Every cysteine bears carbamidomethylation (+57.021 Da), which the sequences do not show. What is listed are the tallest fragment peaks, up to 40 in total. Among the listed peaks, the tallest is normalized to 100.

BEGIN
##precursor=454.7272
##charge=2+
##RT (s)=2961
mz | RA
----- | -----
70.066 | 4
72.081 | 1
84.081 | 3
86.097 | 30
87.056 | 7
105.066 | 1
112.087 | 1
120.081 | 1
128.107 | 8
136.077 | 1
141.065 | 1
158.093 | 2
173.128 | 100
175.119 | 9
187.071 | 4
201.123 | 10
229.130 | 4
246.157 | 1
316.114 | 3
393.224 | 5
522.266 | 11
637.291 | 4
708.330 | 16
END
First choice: SIADEFAR
Certainty: 99%
Not ruled out: -
Modified residues: none; Theoretical neutral mass: 907.4399 Da; Bond coverage: 6 of 7; Observed mass: 907.440 Da; Order taken from the database: S1-I2
Annotation: 86.097 imm(L/I), 112.087 imm(R-NH3), 120.081 imm(F), 158.093 y1-NH3, 173.128 a2, 175.119 y1, 187.071 internal AD, 201.123 b2, 229.130 y2-NH3, 246.157 y2, 316.114 internal ADE, 393.224 y3, 522.266 y4, 637.291 y5, 708.330 y6

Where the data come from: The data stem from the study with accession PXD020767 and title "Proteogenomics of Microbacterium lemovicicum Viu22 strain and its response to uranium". The sample comes from Microbacterium sp. LEw-1055. Sample conditions: strain: Viu22. The digesting enzyme was trypsin. Instrument for these spectra: Q Exactive HF.